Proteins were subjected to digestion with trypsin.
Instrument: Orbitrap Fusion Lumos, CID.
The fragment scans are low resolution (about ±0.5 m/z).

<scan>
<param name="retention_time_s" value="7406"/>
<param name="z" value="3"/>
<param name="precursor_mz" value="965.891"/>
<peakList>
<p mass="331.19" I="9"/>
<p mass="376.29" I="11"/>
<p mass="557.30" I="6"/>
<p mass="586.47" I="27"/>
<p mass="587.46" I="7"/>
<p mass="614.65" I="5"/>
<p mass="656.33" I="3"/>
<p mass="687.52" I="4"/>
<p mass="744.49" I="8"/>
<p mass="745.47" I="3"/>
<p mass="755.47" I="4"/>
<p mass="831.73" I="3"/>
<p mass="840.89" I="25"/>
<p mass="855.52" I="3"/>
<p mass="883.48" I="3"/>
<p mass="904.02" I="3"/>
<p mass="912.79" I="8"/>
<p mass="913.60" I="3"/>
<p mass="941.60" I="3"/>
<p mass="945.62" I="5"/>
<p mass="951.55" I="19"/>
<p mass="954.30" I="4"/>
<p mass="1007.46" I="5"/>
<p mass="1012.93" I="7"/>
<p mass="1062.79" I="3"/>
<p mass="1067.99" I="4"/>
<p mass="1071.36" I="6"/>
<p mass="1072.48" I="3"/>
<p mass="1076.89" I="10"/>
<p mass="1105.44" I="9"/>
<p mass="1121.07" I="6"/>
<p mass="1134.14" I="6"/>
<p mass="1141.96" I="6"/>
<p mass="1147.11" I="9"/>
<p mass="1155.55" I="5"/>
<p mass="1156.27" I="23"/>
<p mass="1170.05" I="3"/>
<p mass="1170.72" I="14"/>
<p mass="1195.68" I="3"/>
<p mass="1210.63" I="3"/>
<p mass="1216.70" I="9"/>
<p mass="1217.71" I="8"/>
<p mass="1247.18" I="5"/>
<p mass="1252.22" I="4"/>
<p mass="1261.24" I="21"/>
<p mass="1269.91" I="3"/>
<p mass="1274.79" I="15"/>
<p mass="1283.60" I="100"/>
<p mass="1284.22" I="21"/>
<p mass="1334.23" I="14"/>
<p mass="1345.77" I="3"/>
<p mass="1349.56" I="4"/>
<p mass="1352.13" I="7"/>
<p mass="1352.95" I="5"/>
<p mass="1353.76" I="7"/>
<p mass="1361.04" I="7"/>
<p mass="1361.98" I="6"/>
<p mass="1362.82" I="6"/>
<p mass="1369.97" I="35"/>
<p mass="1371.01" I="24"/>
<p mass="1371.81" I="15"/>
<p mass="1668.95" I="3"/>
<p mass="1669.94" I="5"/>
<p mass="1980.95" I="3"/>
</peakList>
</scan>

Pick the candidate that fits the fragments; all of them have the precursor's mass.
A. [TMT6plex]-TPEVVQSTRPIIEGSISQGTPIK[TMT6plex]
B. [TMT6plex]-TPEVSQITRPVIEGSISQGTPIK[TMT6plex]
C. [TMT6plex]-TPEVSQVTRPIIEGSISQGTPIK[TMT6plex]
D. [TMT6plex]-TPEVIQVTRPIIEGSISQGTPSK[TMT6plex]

A, [TMT6plex]-TPEVVQSTRPIIEGSISQGTPIK[TMT6plex]. Number of matched b and y ions: 24 for A, 19 for B, 22 for C and 8 for D.

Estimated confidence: 99%
Peaks accounted for:
| m/z | ion |
|---|---|
| 1283.60 | y(22)^2+ |
| 586.47 | y(3) |
| 840.89 | b(13)^2+ |
| 376.29 | y(1) |
| 1076.89 | b(18)^2+ |
| 1147.11 | b(20)-NH3^2+ or b(20)-H2O^2+ |
| 331.19 | b(1) |
| 1216.70 | y(10) |
| 1105.44 | b(19)^2+ |
| 1217.71 | y(10) M+1 |
| 912.79 | b(15)^2+ |
| 744.49 | y(5) |
| 587.46 | y(3) M+1 |
| 1071.36 | y(18)^2+ |
| 557.30 | b(3) |
| 1155.55 | b(20)^2+ |
| 755.47 | b(5) |
| 687.52 | y(4) |
| 656.33 | b(4) |
| 745.47 | y(5) M+1 |
| 1345.77 | y(11) |
| 1170.05 | y(20)^2+ |
| 1668.95 | y(14) |
| 941.60 | y(7)-H2O |
| 883.48 | b(6) |
| 1210.63 | b(9)-NH3 |